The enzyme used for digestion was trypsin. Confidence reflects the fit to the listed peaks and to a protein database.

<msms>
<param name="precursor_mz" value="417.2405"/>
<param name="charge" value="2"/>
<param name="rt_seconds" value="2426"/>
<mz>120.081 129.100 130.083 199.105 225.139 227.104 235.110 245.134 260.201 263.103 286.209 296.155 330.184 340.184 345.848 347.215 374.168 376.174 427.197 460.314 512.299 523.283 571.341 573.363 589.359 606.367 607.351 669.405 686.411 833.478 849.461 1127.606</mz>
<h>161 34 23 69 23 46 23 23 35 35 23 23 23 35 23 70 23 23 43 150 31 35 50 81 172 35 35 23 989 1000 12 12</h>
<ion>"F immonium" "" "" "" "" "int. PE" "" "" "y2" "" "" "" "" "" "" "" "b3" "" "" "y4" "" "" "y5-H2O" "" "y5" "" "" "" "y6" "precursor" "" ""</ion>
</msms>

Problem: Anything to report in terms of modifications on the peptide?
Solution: None.

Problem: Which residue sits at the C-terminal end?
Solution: That is lysine (K).

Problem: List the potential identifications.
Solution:
1. FPELSLK - almost certain

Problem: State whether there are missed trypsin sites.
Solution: None present.

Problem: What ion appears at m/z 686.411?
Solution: Peak m/z 686.411 -> y6: the last 6 residues (PELSLK), charge 1+.